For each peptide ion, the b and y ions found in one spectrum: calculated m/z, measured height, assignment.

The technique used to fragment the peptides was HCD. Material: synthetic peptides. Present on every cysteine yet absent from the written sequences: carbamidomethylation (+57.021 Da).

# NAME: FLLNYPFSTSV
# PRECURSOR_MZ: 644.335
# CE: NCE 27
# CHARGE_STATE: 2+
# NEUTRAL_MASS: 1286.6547
Peak & M/Z & rel. int. (%) & Ion \\
1 & 118.086 & 22.00 & y1 \\
2 & 205.118 & 100.00 & y2 \\
3 & 261.160 & 48.00 & b2 \\
4 & 306.166 & 12.00 & y3 \\
5 & 374.244 & 11.00 & b3 \\
6 & 488.287 & 18.01 & b4 \\
7 & 637.319 & 87.01 & y6 \\
8 & 651.350 & 56.01 & b5 \\
9 & 748.403 & 16.00 & b6 \\
10 & 800.383 & 16.00 & y7 \\
11 & 895.471 & 18.01 & b7 \\

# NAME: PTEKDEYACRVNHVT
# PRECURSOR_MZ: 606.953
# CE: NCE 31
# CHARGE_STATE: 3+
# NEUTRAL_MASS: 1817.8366
Peak & M/Z & rel. int. (%) & Ion \\
1 & 110.071 & 37.01 & imm. H \\
2 & 120.066 & 6.00 & y1 \\
3 & 199.108 & 13.00 & b2 \\
4 & 219.134 & 15.00 & y2 \\
5 & 328.150 & 4.00 & b3 \\
6 & 356.193 & 4.00 & y3 \\
7 & 456.245 & 3.00 & b4 \\
8 & 470.236 & 2.00 & y4 \\
9 & 478.740 & 1.00 & y8²⁺ \\
10 & 560.272 & 3.00 & y9²⁺ \\
11 & 571.272 & 5.00 & b5 \\
12 & 624.793 & 4.00 & y10²⁺ \\
13 & 625.777 & 2.00 & b10²⁺ \\
14 & 675.311 & 5.00 & b11²⁺ \\
15 & 682.307 & 10.00 & y11²⁺ \\
16 & 700.315 & 2.00 & b6 \\
17 & 732.333 & 62.99 & b12²⁺ \\
18 & 746.354 & 8.00 & y12²⁺ \\
19 & 800.862 & 100.00 & b13²⁺ \\
20 & 810.875 & 15.00 & y13²⁺ \\
21 & 850.396 & 2.00 & b14²⁺ \\
22 & 861.399 & 18.99 & y14²⁺ \\
23 & 885.436 & 2.00 & y7 \\
24 & 956.473 & 3.00 & y8 \\
25 & 1119.536 & 2.00 & y9 \\

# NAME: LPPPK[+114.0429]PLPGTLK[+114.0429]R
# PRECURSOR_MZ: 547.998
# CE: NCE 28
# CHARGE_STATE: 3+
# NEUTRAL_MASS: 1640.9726
Peak & M/Z & rel. int. (%) & Ion \\
1 & 175.119 & 2.00 & y1 \\
2 & 211.144 & 17.00 & b2 \\
3 & 308.197 & 2.00 & b3 \\
4 & 324.197 & 3.00 & b5²⁺ \\
5 & 372.724 & 13.00 & b6²⁺ \\
6 & 393.235 & 43.99 & y6²⁺ \\
7 & 417.257 & 3.00 & y2 \\
8 & 429.266 & 9.00 & b7²⁺ \\
9 & 477.792 & 1.00 & b8²⁺ \\
10 & 506.303 & 1.00 & b9²⁺ \\
11 & 530.341 & 3.00 & y3 \\
12 & 631.389 & 5.00 & y4 \\
13 & 647.388 & 18.99 & b5 \\
14 & 667.899 & 8.00 & y10²⁺ \\
15 & 688.410 & 12.00 & y5 \\
16 & 716.425 & 100.00 & y11²⁺ \\
17 & 744.440 & 8.00 & b6 \\
18 & 764.952 & 7.00 & y12²⁺ \\
19 & 785.463 & 43.99 & y6 \\
20 & 857.524 & 11.00 & b7 \\
21 & 995.600 & 4.00 & y8 \\

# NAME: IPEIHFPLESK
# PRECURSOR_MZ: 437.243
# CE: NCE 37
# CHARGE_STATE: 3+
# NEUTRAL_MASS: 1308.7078
Peak & M/Z & rel. int. (%) & Ion \\
1 & 147.113 & 29.00 & y1 \\
2 & 211.144 & 34.01 & b2 \\
3 & 234.145 & 75.00 & y2 \\
4 & 287.166 & 13.00 & y5²⁺ \\
5 & 295.668 & 1.00 & b5²⁺ \\
6 & 340.187 & 68.02 & b3 \\
7 & 363.187 & 28.00 & y3 \\
8 & 417.729 & 3.00 & b7²⁺ \\
9 & 429.229 & 17.00 & y7²⁺ \\
10 & 453.271 & 2.00 & b4 \\
11 & 476.271 & 20.00 & y4 \\
12 & 485.771 & 2.00 & y8²⁺ \\
13 & 550.293 & 1.00 & y9²⁺ \\
14 & 573.324 & 100.00 & y5 \\
15 & 590.330 & 4.00 & b5 \\
16 & 598.819 & 4.00 & y10²⁺ \\
17 & 720.393 & 32.01 & y6 \\
18 & 737.398 & 3.00 & b6 \\
19 & 834.451 & 4.00 & b7 \\
20 & 857.452 & 10.00 & y7 \\
21 & 970.536 & 3.00 & y8 \\
22 & 1099.578 & 2.00 & y9 \\

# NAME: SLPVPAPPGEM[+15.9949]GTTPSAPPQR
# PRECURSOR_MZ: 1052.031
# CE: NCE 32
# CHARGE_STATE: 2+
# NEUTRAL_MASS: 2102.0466
Peak & M/Z & rel. int. (%) & Ion \\
1 & 175.119 & 2.00 & y1 \\
2 & 201.123 & 5.00 & b2 \\
3 & 298.176 & 14.00 & b3 \\
4 & 397.245 & 3.00 & b4 \\
5 & 497.283 & 11.00 & y4 \\
6 & 721.341 & 5.00 & y14²⁺ \\
7 & 752.405 & 7.00 & y7 \\
8 & 769.867 & 100.00 & y15²⁺ \\
9 & 853.453 & 3.00 & y8 \\
10 & 853.912 & 9.00 & y17²⁺ \\
11 & 951.973 & 1.00 & y19²⁺ \\
12 & 1011.522 & 3.00 & y10 \\
13 & 1158.557 & 2.00 & y11 \\
14 & 1344.621 & 1.00 & y13 \\
15 & 1441.674 & 4.00 & y14 \\
16 & 1538.727 & 10.00 & y15 \\
17 & 1706.817 & 9.00 & y17 \\

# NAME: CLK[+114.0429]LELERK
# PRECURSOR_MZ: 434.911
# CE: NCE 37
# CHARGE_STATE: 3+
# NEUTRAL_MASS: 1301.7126
Peak & M/Z & rel. int. (%) & Ion \\
1 & 147.113 & 9.00 & y1 \\
2 & 152.111 & 5.00 & y2²⁺ \\
3 & 258.634 & 3.00 & b3²⁺ \\
4 & 273.174 & 14.00 & y4²⁺ \\
5 & 274.122 & 18.99 & b2 \\
6 & 303.214 & 29.00 & y2 \\
7 & 337.695 & 2.00 & y5²⁺ \\
8 & 394.237 & 11.00 & y6²⁺ \\
9 & 432.257 & 60.99 & y3 \\
10 & 515.306 & 11.00 & y7²⁺ \\
11 & 516.260 & 20.00 & b3 \\
12 & 545.341 & 100.00 & y4 \\
13 & 629.344 & 3.00 & b4 \\
14 & 674.383 & 85.99 & y5 \\
15 & 787.467 & 74.02 & y6 \\

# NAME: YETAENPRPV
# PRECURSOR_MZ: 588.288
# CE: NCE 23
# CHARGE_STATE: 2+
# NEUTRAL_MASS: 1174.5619
Peak & M/Z & rel. int. (%) & Ion \\
1 & 215.139 & 26.00 & y2 \\
2 & 293.113 & 58.98 & b2 \\
3 & 356.193 & 1.00 & y6²⁺ \\
4 & 371.240 & 2.00 & y3 \\
5 & 394.161 & 15.00 & b3 \\
6 & 442.235 & 13.00 & y8²⁺ \\
7 & 465.198 & 5.00 & b4 \\
8 & 468.293 & 35.01 & y4 \\
9 & 481.222 & 2.00 & b8²⁺ \\
10 & 506.757 & 3.00 & y9²⁺ \\
11 & 582.336 & 27.00 & y5 \\
12 & 594.241 & 7.00 & b5 \\
13 & 708.284 & 6.00 & b6 \\
14 & 711.378 & 27.00 & y6 \\
15 & 782.416 & 27.00 & y7 \\
16 & 883.463 & 100.00 & y8 \\
17 & 961.437 & 16.00 & b8 \\
18 & 1012.506 & 7.00 & y9 \\

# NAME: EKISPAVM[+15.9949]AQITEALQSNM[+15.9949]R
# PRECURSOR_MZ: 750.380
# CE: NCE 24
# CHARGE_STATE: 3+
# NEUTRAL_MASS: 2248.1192
Peak & M/Z & rel. int. (%) & Ion \\
1 & 175.119 & 5.00 & y1 \\
2 & 258.145 & 5.00 & b2 \\
3 & 322.154 & 6.00 & y2 \\
4 & 326.148 & 8.00 & y5²⁺ \\
5 & 363.213 & 2.00 & b7²⁺ \\
6 & 371.229 & 9.00 & b3 \\
7 & 382.690 & 10.00 & y6²⁺ \\
8 & 418.208 & 7.00 & y7²⁺ \\
9 & 436.197 & 21.00 & y3 \\
10 & 436.731 & 9.00 & b8²⁺ \\
11 & 458.261 & 18.01 & b4 \\
12 & 472.250 & 5.00 & b9²⁺ \\
13 & 482.729 & 3.00 & y8²⁺ \\
14 & 523.229 & 81.01 & y4 \\
15 & 533.253 & 15.00 & y9²⁺ \\
16 & 536.279 & 24.00 & b10²⁺ \\
17 & 589.795 & 6.00 & y10²⁺ \\
18 & 592.821 & 25.00 & b11²⁺ \\
19 & 626.351 & 6.00 & b6 \\
20 & 643.345 & 17.00 & b12²⁺ \\
21 & 651.288 & 100.00 & y5 \\
22 & 653.825 & 3.00 & y11²⁺ \\
23 & 689.343 & 3.00 & y12²⁺ \\
24 & 707.866 & 25.00 & b13²⁺ \\
25 & 725.419 & 23.00 & b7 \\
26 & 743.385 & 58.98 & b14²⁺ \\
27 & 762.861 & 8.00 & y13²⁺ \\
28 & 764.372 & 62.99 & y6 \\
29 & 799.927 & 28.00 & b15²⁺ \\
30 & 812.395 & 3.00 & y14²⁺ \\
31 & 835.409 & 52.00 & y7 \\
32 & 863.956 & 13.00 & b16²⁺ \\
33 & 872.455 & 10.00 & b8 \\
34 & 896.440 & 15.00 & y16²⁺ \\
35 & 907.472 & 6.00 & b17²⁺ \\
36 & 939.956 & 5.00 & y17²⁺ \\
37 & 943.492 & 6.00 & b9 \\
38 & 964.452 & 34.01 & y8 \\
39 & 996.498 & 2.00 & y18²⁺ \\
40 & 1038.011 & 2.00 & b19²⁺ \\
41 & 1065.499 & 56.01 & y9 \\
42 & 1071.550 & 18.01 & b10 \\
43 & 1178.583 & 17.00 & y10 \\
44 & 1184.634 & 14.00 & b11 \\
45 & 1285.682 & 4.00 & b12 \\
46 & 1306.642 & 3.00 & y11 \\
47 & 1377.679 & 4.00 & y12 \\
48 & 1414.725 & 3.00 & b13 \\
49 & 1485.762 & 5.00 & b14 \\
50 & 1598.846 & 4.00 & b15 \\

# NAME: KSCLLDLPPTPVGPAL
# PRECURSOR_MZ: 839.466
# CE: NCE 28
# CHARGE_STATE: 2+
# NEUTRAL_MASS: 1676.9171
Peak & M/Z & rel. int. (%) & Ion \\
1 & 203.139 & 3.00 & y2 \\
2 & 300.192 & 42.99 & y3 \\
3 & 357.213 & 47.00 & y4 \\
4 & 376.165 & 1.00 & b3 \\
5 & 456.282 & 2.00 & y5 \\
6 & 464.252 & 2.00 & b8²⁺ \\
7 & 489.249 & 4.00 & b4 \\
8 & 553.334 & 58.01 & y6 \\
9 & 563.302 & 2.00 & b10²⁺ \\
10 & 602.333 & 11.00 & b5 \\
11 & 611.829 & 1.00 & b11²⁺ \\
12 & 654.382 & 2.00 & y7 \\
13 & 661.363 & 2.00 & b12²⁺ \\
14 & 689.874 & 3.00 & b13²⁺ \\
15 & 717.360 & 22.00 & b6 \\
16 & 738.400 & 3.00 & b14²⁺ \\
17 & 751.435 & 7.00 & y8 \\
18 & 773.919 & 5.00 & b15²⁺ \\
19 & 830.444 & 97.02 & b7 \\
20 & 848.488 & 100.00 & y9 \\
21 & 927.497 & 6.00 & b8 \\
22 & 961.572 & 4.00 & y10 \\
23 & 1125.597 & 32.01 & b10 \\
24 & 1321.718 & 18.99 & b12 \\
25 & 1378.740 & 12.00 & b13 \\

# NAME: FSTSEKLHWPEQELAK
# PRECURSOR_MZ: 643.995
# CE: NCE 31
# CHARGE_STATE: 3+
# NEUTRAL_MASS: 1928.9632
Peak & M/Z & rel. int. (%) & Ion \\
1 & 147.113 & 14.00 & y1 \\
2 & 218.150 & 11.00 & y2 \\
3 & 235.108 & 18.99 & b2 \\
4 & 331.234 & 7.00 & y3 \\
5 & 407.719 & 23.00 & y7²⁺ \\
6 & 460.277 & 2.00 & y4 \\
7 & 465.738 & 6.00 & b8²⁺ \\
8 & 500.759 & 8.00 & y8²⁺ \\
9 & 558.777 & 9.00 & b9²⁺ \\
10 & 569.288 & 8.00 & y9²⁺ \\
11 & 588.335 & 7.00 & y5 \\
12 & 625.830 & 1.00 & y10²⁺ \\
13 & 689.878 & 7.00 & y11²⁺ \\
14 & 717.378 & 8.00 & y6 \\
15 & 754.399 & 6.00 & y12²⁺ \\
16 & 793.409 & 5.00 & b7 \\
17 & 797.915 & 26.00 & y13²⁺ \\
18 & 800.376 & 5.00 & b13²⁺ \\
19 & 814.430 & 100.00 & y7 \\
20 & 848.439 & 46.00 & y14²⁺ \\
21 & 891.955 & 37.01 & y15²⁺ \\
22 & 930.468 & 21.00 & b8 \\
23 & 1000.510 & 22.00 & y8 \\
24 & 1116.547 & 6.00 & b9 \\
25 & 1137.569 & 11.00 & y9 \\
26 & 1250.653 & 6.00 & y10 \\

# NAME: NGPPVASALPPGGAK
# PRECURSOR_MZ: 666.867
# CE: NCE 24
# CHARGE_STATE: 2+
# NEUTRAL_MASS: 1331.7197
Peak & M/Z & rel. int. (%) & Ion \\
1 & 269.124 & 11.00 & b3 \\
2 & 366.177 & 1.00 & b4 \\
3 & 429.246 & 2.00 & y5 \\
4 & 465.246 & 6.00 & b5 \\
5 & 526.298 & 38.99 & y6 \\
6 & 532.809 & 1.00 & y12²⁺ \\
7 & 536.283 & 4.00 & b6 \\
8 & 581.335 & 100.00 & y13²⁺ \\
9 & 609.846 & 5.00 & y14²⁺ \\
10 & 639.382 & 8.00 & y7 \\
11 & 694.352 & 1.00 & b8 \\
12 & 710.420 & 6.00 & y8 \\
13 & 797.452 & 18.01 & y9 \\
14 & 807.436 & 7.00 & b9 \\
15 & 868.489 & 18.01 & y10 \\
16 & 967.557 & 3.00 & y11 \\
17 & 1064.610 & 16.00 & y12 \\
18 & 1161.663 & 1.00 & y13 \\

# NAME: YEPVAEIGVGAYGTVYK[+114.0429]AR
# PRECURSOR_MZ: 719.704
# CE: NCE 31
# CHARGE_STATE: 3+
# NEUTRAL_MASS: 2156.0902
Peak & M/Z & rel. int. (%) & Ion \\
1 & 175.119 & 11.00 & y1 \\
2 & 246.156 & 12.00 & y2 \\
3 & 293.113 & 50.98 & b2 \\
4 & 326.182 & 8.00 & y4²⁺ \\
5 & 375.716 & 7.00 & y5²⁺ \\
6 & 390.166 & 5.00 & b3 \\
7 & 426.240 & 4.00 & y6²⁺ \\
8 & 454.751 & 6.00 & y7²⁺ \\
9 & 488.294 & 26.00 & y3 \\
10 & 536.283 & 15.00 & y8²⁺ \\
11 & 560.271 & 4.00 & b5 \\
12 & 600.312 & 6.00 & y10²⁺ \\
13 & 651.357 & 100.00 & y4 \\
14 & 678.357 & 8.00 & y12²⁺ \\
15 & 689.314 & 8.00 & b6 \\
16 & 734.899 & 8.00 & y13²⁺ \\
17 & 750.426 & 38.99 & y5 \\
18 & 834.939 & 9.00 & y15²⁺ \\
19 & 851.473 & 29.00 & y6 \\
20 & 859.420 & 13.00 & b8 \\
21 & 908.495 & 93.99 & y7 \\
22 & 932.999 & 32.01 & y17²⁺ \\
23 & 958.488 & 6.00 & b9 \\
24 & 1071.558 & 52.00 & y8 \\
25 & 1142.595 & 13.00 & y9 \\
26 & 1199.617 & 52.98 & y10 \\
27 & 1298.685 & 9.00 & y11 \\
28 & 1355.707 & 26.00 & y12 \\
29 & 1597.833 & 5.00 & y14 \\

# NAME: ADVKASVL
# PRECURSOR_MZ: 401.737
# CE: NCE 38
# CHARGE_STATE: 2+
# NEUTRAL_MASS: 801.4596
Peak & M/Z & rel. int. (%) & Ion \\
1 & 132.102 & 100.00 & y1 \\
2 & 187.071 & 22.00 & b2 \\
3 & 231.170 & 5.00 & y2 \\
4 & 286.140 & 12.00 & b3 \\
5 & 414.235 & 21.00 & b4 \\
6 & 485.272 & 16.00 & b5 \\
7 & 517.334 & 9.00 & y5 \\
8 & 572.304 & 16.00 & b6 \\
9 & 616.403 & 2.00 & y6 \\